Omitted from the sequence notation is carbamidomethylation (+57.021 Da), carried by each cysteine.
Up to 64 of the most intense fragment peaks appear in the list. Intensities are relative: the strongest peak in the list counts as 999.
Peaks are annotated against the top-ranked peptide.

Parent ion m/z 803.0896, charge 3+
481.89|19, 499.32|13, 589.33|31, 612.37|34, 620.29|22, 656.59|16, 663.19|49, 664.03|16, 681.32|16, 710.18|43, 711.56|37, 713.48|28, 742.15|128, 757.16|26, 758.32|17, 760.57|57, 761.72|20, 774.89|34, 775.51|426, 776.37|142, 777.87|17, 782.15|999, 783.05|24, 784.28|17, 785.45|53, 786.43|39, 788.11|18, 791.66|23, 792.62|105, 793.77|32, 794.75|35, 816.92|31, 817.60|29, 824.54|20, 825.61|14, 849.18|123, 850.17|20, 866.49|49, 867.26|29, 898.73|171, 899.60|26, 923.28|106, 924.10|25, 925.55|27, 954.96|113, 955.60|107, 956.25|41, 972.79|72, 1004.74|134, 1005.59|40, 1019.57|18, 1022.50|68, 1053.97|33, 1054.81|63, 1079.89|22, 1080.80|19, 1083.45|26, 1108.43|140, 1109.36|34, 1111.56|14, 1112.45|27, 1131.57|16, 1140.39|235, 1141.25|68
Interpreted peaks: y6 785.45; y10 1083.45; y12^2 +WR 713.48; y13^2 +G 742.15; y14^2 +T 792.62; y15^2 +L 849.18; y16^2 +V 898.73; y17^2 +I 954.96; y18^2 +V 1004.74; y21^2 +GDV 1140.39; b6 612.37; b9 +VLT 925.55; b21-18^2 or b21-17^2 1108.43
Candidate: KGDVVIVLTGWRPGSGFTNTM(ox)R (prob. 0.90) / KGDVVIVLTGWRP(ox)GSGFTNTMR (prob. 0.05)
Positional isomers that this scan does not fully resolve.
Modified residues: oxidation on M21
Molecular formula: C106H171N31O31S
Calculated monoisotopic mass: 2406.2478 Da
Error: -0.3 ppm
Matched intensity: 29%
Organism: Homo sapiens
Order not fixed by the main ion series: G2-V4, W11-R12, P13-G16, F17-R22

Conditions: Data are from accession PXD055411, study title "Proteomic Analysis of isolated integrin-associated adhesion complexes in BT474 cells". This sample is of Homo sapiens origin. Mass spectrometer used: LTQ FT. Fragment masses are of low resolution, good to about 0.5 m/z.